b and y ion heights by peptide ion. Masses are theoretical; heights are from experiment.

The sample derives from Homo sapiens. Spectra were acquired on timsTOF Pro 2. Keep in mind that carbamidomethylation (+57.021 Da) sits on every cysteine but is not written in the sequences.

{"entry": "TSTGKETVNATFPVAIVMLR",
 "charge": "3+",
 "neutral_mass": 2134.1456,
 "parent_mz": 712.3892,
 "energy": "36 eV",
 "mz": [401.254, 419.243, 449.781, 475.251, 495.249, 518.312, 523.315, 604.294, 631.396, 702.433, 801.502, 804.410, 898.554, 923.516, 1090.537, 1237.606],
 "rel": [45, 24, 100, 12, 55, 75, 93, 11, 33, 57, 32, 80, 86, 61, 24, 26],
 "ion": ["y7^2", "y3", "y8^2", "b5", "b10^2", "y4", "y9^2", "b6", "y5", "y6", "y7", "b8", "y8", "y17^2", "b11", "b12"]}

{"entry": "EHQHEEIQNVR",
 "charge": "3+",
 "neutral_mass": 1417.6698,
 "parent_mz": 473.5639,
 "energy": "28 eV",
 "mz": [198.087, 266.617, 267.109, 274.187, 331.138, 388.230, 395.167, 395.659, 452.201, 512.762, 516.231, 516.289, 532.226, 629.373, 645.321, 661.269, 758.416, 790.311, 887.458, 903.396, 1024.517],
 "rel": [12, 21, 24, 38, 11, 64, 39, 22, 18, 3, 3, 100, 19, 70, 19, 15, 25, 13, 27, 7, 9],
 "ion": ["b3^2", "b4^2", "b2", "y2", "b5^2", "y3", "b3", "b6^2", "b7^2", "y8^2", "b8^2", "y4", "b4", "y5", "y10^2", "b5", "y6", "b6", "y7", "b7", "y8"]}

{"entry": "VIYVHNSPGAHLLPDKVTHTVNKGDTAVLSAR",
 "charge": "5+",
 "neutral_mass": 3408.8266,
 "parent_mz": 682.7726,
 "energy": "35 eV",
 "mz": [333.188, 376.223, 446.272, 509.288, 545.341, 566.309, 588.301, 612.350, 616.378, 717.425, 726.393, 832.452, 889.474, 967.500, 1005.042, 1118.126, 1175.596, 1331.728, 1599.344],
 "rel": [77, 16, 100, 14, 77, 59, 14, 33, 63, 14, 47, 48, 30, 36, 31, 94, 30, 31, 12],
 "ion": ["y3", "b3", "y4", "y10^2", "y5", "y11^2", "b11^2", "b5", "y6", "y7", "b6", "y8", "y9", "b9", "y19^2", "y21^2", "b11", "y13", "y30^2"]}

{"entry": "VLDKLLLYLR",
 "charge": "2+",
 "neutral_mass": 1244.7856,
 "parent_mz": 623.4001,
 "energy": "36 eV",
 "mz": [288.203, 328.187, 451.266, 456.282, 564.350, 569.366, 677.434, 682.450, 790.519, 918.614, 1033.641, 1146.724],
 "rel": [59, 45, 26, 19, 46, 28, 46, 8, 100, 15, 37, 8],
 "ion": ["y2", "b3", "y3", "b4", "y4", "b5", "y5", "b6", "y6", "y7", "y8", "y9"]}

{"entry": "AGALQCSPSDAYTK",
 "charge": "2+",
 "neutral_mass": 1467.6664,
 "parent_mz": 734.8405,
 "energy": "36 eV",
 "mz": [248.160, 313.187, 411.224, 441.246, 482.261, 597.288, 601.276, 684.320, 688.308, 781.373, 785.361, 868.405, 987.420, 1028.435, 1058.457, 1156.494, 1269.578],
 "rel": [30, 52, 42, 63, 33, 8, 20, 19, 20, 66, 25, 70, 20, 100, 51, 52, 31],
 "ion": ["y2", "b4", "y3", "b5", "y4", "y5", "b6", "y6", "b7", "y7", "b8", "y8", "b10", "y9", "b11", "y10", "y11"]}

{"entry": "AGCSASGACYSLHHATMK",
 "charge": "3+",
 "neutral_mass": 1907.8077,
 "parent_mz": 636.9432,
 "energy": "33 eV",
 "mz": [289.096, 362.682, 379.201, 447.166, 450.238, 462.740, 544.271, 587.297, 624.287, 659.805, 688.316, 724.356, 731.832, 767.350, 810.867, 837.440, 924.472, 1087.535, 1185.466, 1247.566, 1375.625],
 "rel": [60, 61, 29, 22, 54, 43, 92, 37, 100, 61, 62, 43, 37, 38, 31, 33, 33, 65, 20, 9, 32],
 "ion": ["b3", "y6^2", "y3", "b5", "y4", "y8^2", "y9^2", "y5", "y10^2", "y11^2", "y12^2", "y6", "y13^2", "y14^2", "y15^2", "y7", "y8", "y9", "b12", "y10", "y12"]}

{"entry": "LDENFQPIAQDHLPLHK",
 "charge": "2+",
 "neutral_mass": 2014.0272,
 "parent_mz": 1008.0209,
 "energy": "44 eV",
 "mz": [284.172, 358.161, 397.256, 472.204, 494.309, 607.393, 619.272, 744.452, 747.331, 859.478, 957.468, 987.537, 1028.505, 1058.574, 1268.711, 1271.590, 1396.770, 1521.733, 1657.881],
 "rel": [48, 14, 30, 94, 52, 58, 27, 28, 100, 52, 55, 30, 27, 12, 17, 17, 12, 28, 60],
 "ion": ["y2", "b3", "y3", "b4", "y4", "y5", "b5", "y6", "b6", "y7", "b8", "y8", "b9", "y9", "y11", "b11", "y12", "b13", "y14"]}

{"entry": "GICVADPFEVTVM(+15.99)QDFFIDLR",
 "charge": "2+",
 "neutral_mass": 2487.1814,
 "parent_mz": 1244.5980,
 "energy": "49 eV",
 "mz": [288.203, 331.143, 403.230, 430.212, 501.249, 516.314, 616.276, 663.382, 810.451, 925.478, 1053.536, 1563.718],
 "rel": [31, 22, 12, 45, 41, 62, 100, 54, 24, 56, 26, 10],
 "ion": ["y2", "b3", "y3", "b4", "b5", "y4", "b6", "y5", "y6", "y7", "y8", "b14"]}

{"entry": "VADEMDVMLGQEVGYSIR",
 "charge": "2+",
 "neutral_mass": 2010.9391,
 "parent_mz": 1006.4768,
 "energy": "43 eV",
 "mz": [286.140, 288.203, 375.235, 415.182, 546.223, 595.320, 661.250, 694.388, 760.318, 823.431, 891.359, 951.489, 1004.443, 1008.511, 1121.595, 1252.635, 1351.704, 1417.634, 1466.731, 1597.771],
 "rel": [58, 66, 38, 15, 16, 73, 74, 29, 49, 40, 15, 100, 47, 60, 88, 52, 60, 66, 51, 16],
 "ion": ["b3", "y2", "y3", "b4", "b5", "y5", "b6", "y6", "b7", "y7", "b8", "y8", "b9", "y9", "y10", "y11", "y12", "b13", "y13", "y14"]}

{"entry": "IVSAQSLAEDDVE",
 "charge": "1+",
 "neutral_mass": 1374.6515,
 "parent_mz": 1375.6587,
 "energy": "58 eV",
 "mz": [499.287, 586.320, 606.225, 677.262, 699.404, 770.441, 790.346, 877.379, 899.483, 1005.437, 1014.510, 1076.474, 1129.537, 1163.506, 1228.606, 1262.575],
 "rel": [26, 57, 74, 47, 90, 31, 100, 89, 90, 83, 71, 31, 33, 76, 73, 19],
 "ion": ["b5", "b6", "y5", "y6", "b7", "b8", "y7", "y8", "b9", "y9", "b10", "y10", "b11", "y11", "b12", "y12"]}

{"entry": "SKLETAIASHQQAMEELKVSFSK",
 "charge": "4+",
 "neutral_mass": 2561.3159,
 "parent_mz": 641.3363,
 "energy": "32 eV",
 "mz": [329.218, 381.213, 404.750, 468.245, 559.309, 567.314, 583.812, 599.313, 630.346, 647.841, 683.360, 695.409, 698.861, 813.401, 874.935, 901.499, 1053.038, 1066.578, 1117.560, 1197.618],
 "rel": [48, 9, 38, 64, 9, 36, 46, 47, 54, 44, 19, 40, 100, 45, 56, 41, 26, 21, 17, 50],
 "ion": ["b3", "y3", "y7^2", "y4", "b5", "y5", "b11^2", "y10^2", "b6", "b12^2", "b13^2", "y6", "y12^2", "b15^2", "y15^2", "b9", "y19^2", "y9", "y20^2", "y10"]}

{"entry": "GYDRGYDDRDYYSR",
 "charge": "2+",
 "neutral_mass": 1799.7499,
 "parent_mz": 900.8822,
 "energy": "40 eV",
 "mz": [492.220, 588.278, 827.332, 942.359, 974.433, 1213.487],
 "rel": [17, 12, 55, 100, 49, 12],
 "ion": ["b4", "y4", "b7", "b8", "y7", "b10"]}

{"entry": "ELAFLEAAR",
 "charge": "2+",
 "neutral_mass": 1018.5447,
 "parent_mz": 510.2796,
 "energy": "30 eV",
 "mz": [243.134, 314.171, 317.193, 446.236, 461.239, 559.320, 706.388, 777.425],
 "rel": [19, 35, 61, 59, 14, 100, 38, 35],
 "ion": ["b2", "b3", "y3", "y4", "b4", "y5", "y6", "y7"]}